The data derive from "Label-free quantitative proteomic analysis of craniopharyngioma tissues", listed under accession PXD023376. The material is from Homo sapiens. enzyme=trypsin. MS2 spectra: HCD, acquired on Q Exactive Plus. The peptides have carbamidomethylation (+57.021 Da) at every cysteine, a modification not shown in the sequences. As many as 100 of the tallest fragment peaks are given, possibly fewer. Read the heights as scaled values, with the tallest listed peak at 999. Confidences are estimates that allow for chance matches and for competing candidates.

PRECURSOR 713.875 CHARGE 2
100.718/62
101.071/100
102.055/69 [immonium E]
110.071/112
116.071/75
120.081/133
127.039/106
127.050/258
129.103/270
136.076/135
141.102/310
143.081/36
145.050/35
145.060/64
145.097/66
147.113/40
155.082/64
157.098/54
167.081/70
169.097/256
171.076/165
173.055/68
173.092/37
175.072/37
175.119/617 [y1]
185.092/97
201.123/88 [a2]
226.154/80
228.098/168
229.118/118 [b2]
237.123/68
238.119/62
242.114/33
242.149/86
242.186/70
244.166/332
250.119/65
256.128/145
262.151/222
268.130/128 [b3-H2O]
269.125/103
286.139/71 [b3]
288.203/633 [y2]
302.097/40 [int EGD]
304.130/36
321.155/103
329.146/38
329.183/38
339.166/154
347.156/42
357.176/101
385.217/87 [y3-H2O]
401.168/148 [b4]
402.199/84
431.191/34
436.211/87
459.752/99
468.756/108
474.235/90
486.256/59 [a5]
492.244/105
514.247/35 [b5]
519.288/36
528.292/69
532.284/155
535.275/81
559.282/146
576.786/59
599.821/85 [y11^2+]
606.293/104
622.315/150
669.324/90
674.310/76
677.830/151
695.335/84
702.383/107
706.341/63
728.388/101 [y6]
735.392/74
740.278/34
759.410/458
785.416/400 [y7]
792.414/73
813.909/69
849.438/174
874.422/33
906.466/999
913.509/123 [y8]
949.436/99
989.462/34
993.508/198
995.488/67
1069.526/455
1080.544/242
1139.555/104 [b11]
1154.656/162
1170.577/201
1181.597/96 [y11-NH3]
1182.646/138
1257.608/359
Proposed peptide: VEGDLKGPEVDIR 0.90
Elemental formula: C61H103N17O22; Theoretical neutral mass: 1425.7464 Da; Share of listed intensity explained: 22%; Cleavages seen: 8 of 12; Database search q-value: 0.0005; Protein's organism: Homo sapiens; Measured neutral mass: 1425.735 Da